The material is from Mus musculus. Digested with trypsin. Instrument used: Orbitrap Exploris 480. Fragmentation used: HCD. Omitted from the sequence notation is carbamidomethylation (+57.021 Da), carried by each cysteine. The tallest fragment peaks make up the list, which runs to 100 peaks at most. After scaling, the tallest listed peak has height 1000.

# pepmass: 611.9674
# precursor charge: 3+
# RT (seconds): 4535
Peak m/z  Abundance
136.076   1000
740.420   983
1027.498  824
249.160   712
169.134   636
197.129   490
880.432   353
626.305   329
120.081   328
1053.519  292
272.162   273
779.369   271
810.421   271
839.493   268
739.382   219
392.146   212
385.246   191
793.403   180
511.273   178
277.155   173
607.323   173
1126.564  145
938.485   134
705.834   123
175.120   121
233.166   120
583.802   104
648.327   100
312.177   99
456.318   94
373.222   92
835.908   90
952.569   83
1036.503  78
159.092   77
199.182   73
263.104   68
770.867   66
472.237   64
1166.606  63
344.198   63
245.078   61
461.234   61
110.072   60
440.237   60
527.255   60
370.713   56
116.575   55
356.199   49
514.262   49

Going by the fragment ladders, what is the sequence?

Precursor record: m/z 611.9674 | charge 3+ | neutral mass 1832.880 Da.

The y ladder begins at 19.018 (water plus a proton) and is read from the C-terminus:
y1 175.120: +156.102 = R
y2 312.177: +137.057 = H
y3 440.237: +128.060 = Q
y4 511.273: +71.036 = A
y5 626.305: +115.032 = D
y6 739.382: +113.077 = L/I
y7 810.421: +71.039 = A
y8 938.485: +128.064 = Q
y9 1053.519: +115.034 = D
y10 1166.606: +113.087 = L/I
Intact peptide (MH+) less the final y ion: 667.28 = an unassigned stretch

These singly charged ions give only part of the sequence: [gap 667.28]LDQALDAQHR. Any L could be I.

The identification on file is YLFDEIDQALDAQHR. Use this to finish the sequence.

667.28 = YLFDE (calculated 667.285)
Calculated mass 1832.869 Da; observed 1832.880 Da.

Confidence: 0.99
Interpreted peaks: [(110.072, "immonium H"), (120.081, "immonium F"), (136.076, "immonium Y"), (175.120, "y1"), (245.078, "internal-DE"), (249.160, "a2"), (263.104, "internal-FD"), (277.155, "b2"), (312.177, "y2"), (392.146, "internal-FDE"), (440.237, "y3"), (461.234, "y8-NH3^2+"), (511.273, "y4"), (527.255, "y9^2+"), (583.802, "y10^2+"), (626.305, "y5"), (648.327, "y11^2+"), (705.834, "y12^2+"), (739.382, "y6"), (770.867, "y13-NH3^2+"), (779.369, "y13^2+"), (793.403, "y7-NH3"), (810.421, "y7"), (835.908, "y14^2+"), (938.485, "y8"), (1053.519, "y9"), (1166.606, "y10")]